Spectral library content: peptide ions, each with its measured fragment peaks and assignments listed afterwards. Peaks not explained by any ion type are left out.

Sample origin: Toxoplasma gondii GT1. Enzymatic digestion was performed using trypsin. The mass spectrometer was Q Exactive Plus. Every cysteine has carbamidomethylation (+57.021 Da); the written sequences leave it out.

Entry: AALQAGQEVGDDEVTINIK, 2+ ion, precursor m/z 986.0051
	147.111 / 13 = y1
	242.150 / 58 = LQ internal
	256.166 / 16 = b3
	313.188 / 17 = ALQ internal
	357.214 / 12 = y3-17
	374.240 / 61 = y3
	384.221 / 32 = b4
	455.261 / 15 = b5
	487.324 / 16 = y4
	588.372 / 48 = y5
	849.419 / 11 = y16-18(2+)
	1103.557 / 100 = y10
	1202.620 / 46 = y11
	1313.646 / 13 = y12-18
	1331.662 / 41 = y12
	1516.739 / 61 = y14
	1587.791 / 61 = y15
Confidence in the match: secure

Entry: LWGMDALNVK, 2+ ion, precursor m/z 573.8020
	84.081 / 21 = immonium K-17
	86.097 / 100 = immonium L/I
	129.102 / 41 = y1-18
	130.086 / 4 = y1-17
	147.112 / 11 = y1
	159.091 / 26 = immonium W
	272.175 / 57 = a2
	300.171 / 24 = b2
	343.196 / 4 = y3-17
	357.193 / 11 = b3
	360.222 / 19 = y3
	375.130 / 4 = GMDA internal
	473.306 / 12 = y4
	508.748 / 6 = y9-17(2+)
	544.344 / 18 = y5
	659.373 / 16 = y6
	790.410 / 5 = y7
	847.433 / 74 = y8
	1033.503 / 5 = y9
Confidence in the match: secure

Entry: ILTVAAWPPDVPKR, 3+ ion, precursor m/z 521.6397
	159.091 / 34 = immonium W
	175.118 / 36 = y1
	199.180 / 64 = a2
	227.175 / 43 = b2
	242.150 / 21 = VAA internal
	272.160 / 26 = TVA internal
	310.212 / 7 = b3-18
	328.221 / 6 = b3
	343.196 / 7 = TVAA internal
	356.210 / 20 = y6(2+)
	385.243 / 7 = LTVA internal
	400.267 / 24 = y3
	404.736 / 100 = y7(2+)
	489.263 / 10 = y8-17(2+)
	499.337 / 34 = y4
	711.413 / 44 = y6
	808.466 / 97 = y7
	994.536 / 10 = y8
Confidence in the match: secure